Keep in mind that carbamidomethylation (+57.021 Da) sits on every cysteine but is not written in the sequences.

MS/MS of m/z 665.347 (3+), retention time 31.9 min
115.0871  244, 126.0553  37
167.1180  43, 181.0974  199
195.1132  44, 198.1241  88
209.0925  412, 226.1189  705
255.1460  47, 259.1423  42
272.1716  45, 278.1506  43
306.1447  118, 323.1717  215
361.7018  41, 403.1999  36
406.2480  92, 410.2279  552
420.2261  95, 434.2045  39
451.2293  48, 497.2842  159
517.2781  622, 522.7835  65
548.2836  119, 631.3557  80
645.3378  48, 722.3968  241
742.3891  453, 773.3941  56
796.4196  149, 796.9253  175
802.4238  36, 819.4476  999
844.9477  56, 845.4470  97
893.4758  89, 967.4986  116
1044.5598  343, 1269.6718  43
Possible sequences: {"(-17.03)-QPPPPPQPQPQPPQPQPR": "very strong, 99%"}
Elemental formula: C91H136N26O25
Theoretical neutral mass: 1993.0170 Da
Intensity explained: 84%
Source protein: Myocyte-specific enhancer factor 2A (MEF2A, Q02078)
Residues: 430-447
Taxon: Homo sapiens
Order not shown by the fragments: Q1-P2, P5-Q7, P8-Q9, P10-Q11, P13-Q14, P15-Q16, P17-R18
Interpreted peaks: 167.1180: int PP-CO, 181.0974: a2, 195.1132: int PP, 198.1241: int PQ-CO, 209.0925: b2, 226.1189: int PQ, 255.1460: y2-NH3, 272.1716: y2, 278.1506: a3, 306.1447: b3, 323.1717: int PPQ, 361.7018: y6++, 403.1999: b4, 410.2279: y7++, 420.2261: int PPPQ, 451.2293: int PQPQ, 497.2842: y4, 517.2781: int PPPPQ, 522.7835: y9++, 548.2836: int PPQPQ, 645.3378: int PPPQPQ, 722.3968: y6, 796.4196: y14++, 796.9253: y14++ 13C, 802.4238: y7-NH3, 819.4476: y7, 844.9477: y15++, 845.4470: y15++ 13C, 893.4758: y16++, 1044.5598: y9, 1269.6718: y11

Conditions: The biological material was derived from Homo sapiens. How were the ions fragmented? By HCD.